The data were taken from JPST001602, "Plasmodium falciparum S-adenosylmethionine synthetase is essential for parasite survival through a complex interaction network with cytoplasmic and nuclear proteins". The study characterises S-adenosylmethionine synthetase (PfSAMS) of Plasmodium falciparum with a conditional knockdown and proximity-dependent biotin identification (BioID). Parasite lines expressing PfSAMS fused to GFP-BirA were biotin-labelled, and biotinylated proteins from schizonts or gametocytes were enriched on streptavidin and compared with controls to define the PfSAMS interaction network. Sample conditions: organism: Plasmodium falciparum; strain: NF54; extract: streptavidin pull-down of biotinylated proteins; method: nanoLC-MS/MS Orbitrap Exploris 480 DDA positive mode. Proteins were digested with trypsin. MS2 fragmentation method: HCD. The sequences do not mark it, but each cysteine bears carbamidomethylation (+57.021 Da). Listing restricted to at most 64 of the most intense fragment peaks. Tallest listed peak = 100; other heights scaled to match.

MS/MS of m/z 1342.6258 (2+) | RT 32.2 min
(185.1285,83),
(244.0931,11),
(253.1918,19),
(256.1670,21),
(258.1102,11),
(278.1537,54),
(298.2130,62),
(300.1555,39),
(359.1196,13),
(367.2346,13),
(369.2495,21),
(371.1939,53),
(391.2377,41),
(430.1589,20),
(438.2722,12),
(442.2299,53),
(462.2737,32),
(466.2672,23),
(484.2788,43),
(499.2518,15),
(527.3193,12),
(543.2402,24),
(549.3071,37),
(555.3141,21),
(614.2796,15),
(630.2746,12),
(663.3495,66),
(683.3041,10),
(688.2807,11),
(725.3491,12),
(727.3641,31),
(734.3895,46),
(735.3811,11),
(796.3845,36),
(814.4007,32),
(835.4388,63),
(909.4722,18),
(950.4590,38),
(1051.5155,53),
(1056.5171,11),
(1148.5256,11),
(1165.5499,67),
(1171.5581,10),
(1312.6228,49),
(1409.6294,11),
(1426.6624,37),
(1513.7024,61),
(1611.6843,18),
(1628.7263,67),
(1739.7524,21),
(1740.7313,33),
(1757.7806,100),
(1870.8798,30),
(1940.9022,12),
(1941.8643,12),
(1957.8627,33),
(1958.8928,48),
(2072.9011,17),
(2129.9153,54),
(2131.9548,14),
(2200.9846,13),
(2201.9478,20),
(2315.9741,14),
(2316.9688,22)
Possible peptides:
1. IALADAGDSIEDSNFNTDTANSAIMK - 99%
PTMs: none | Cleavages seen: 23 of 25 | Observed mass: 2683.237 Da | Residues the ladder does not order: I1-A2, M25-K26
Peaks accounted for:
(185.1285,83) (b2),
(244.0931,11) (int DAG),
(253.1918,19) (unassigned),
(256.1670,21) (int ALA),
(258.1102,11) (int ADA),
(278.1537,54) (y2),
(298.2130,62) (b3),
(300.1555,39) (int LAD),
(359.1196,13) (int DAGD),
(367.2346,13) (unassigned),
(369.2495,21) (b4),
(371.1939,53) (int ALAD),
(391.2377,41) (y3),
(430.1589,20) (unassigned),
(438.2722,12) (unassigned),
(442.2299,53) (unassigned),
(462.2737,32) (y4),
(466.2672,23) (b5-H2O),
(484.2788,43) (b5),
(499.2518,15) (unassigned),
(527.3193,12) (a6),
(543.2402,24) (unassigned),
(549.3071,37) (y5),
(555.3141,21) (b6),
(614.2796,15) (unassigned),
(630.2746,12) (unassigned),
(663.3495,66) (y6),
(683.3041,10) (unassigned),
(688.2807,11) (unassigned),
(725.3491,12) (unassigned),
(727.3641,31) (b8),
(734.3895,46) (y7),
(735.3811,11) (unassigned),
(796.3845,36) (b9-H2O),
(814.4007,32) (b9),
(835.4388,63) (y8),
(909.4722,18) (b10-H2O),
(950.4590,38) (y9),
(1051.5155,53) (y10),
(1056.5171,11) (b11),
(1148.5256,11) (y11-NH3),
(1165.5499,67) (y11),
(1171.5581,10) (b12),
(1312.6228,49) (y12),
(1409.6294,11) (y13-NH3),
(1426.6624,37) (y13),
(1513.7024,61) (y14),
(1611.6843,18) (y15-NH3),
(1628.7263,67) (y15),
(1739.7524,21) (y16-H2O),
(1740.7313,33) (y16-NH3),
(1757.7806,100) (y16),
(1870.8798,30) (y17),
(1940.9022,12) (unassigned),
(1941.8643,12) (unassigned),
(1957.8627,33) (y18),
(1958.8928,48) (unassigned),
(2072.9011,17) (y19),
(2129.9153,54) (y20),
(2131.9548,14) (unassigned),
(2200.9846,13) (y21),
(2201.9478,20) (unassigned),
(2315.9741,14) (y22),
(2316.9688,22) (y22 iso1)